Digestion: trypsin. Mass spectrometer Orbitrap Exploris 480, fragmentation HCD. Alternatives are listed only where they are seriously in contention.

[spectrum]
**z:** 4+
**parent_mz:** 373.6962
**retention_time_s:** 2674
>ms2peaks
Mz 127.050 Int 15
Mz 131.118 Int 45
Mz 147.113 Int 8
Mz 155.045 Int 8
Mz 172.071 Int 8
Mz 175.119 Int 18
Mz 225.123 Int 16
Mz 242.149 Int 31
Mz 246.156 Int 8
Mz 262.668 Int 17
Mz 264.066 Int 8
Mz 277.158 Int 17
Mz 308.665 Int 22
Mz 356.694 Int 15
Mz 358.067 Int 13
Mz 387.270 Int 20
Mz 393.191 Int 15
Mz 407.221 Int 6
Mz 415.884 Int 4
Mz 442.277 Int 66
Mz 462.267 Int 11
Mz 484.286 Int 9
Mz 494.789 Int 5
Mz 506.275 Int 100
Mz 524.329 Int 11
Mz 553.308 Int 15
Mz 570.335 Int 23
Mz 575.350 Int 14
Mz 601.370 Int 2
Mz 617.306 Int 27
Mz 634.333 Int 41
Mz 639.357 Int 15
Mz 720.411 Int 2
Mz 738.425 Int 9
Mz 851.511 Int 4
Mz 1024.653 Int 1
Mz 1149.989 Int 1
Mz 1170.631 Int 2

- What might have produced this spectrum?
  GNTSGSHIVN(deam)HLVR
ID confidence: 0.99

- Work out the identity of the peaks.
  155.045 b2-NH3
172.071 b2
175.119 y1
262.668 y4++
387.270 y3
407.221 y11+++
494.789 y8++
524.329 y4
639.357 y5
738.425 y6
851.511 y7

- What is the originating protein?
  Regulator of nonsense transcripts 1 (UPF1, Q92900), residues 149 to 162.

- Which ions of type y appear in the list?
  y1, y3, y4, y5, y6, y7, y8 and y11.

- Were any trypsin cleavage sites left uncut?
  Missed sites: 0.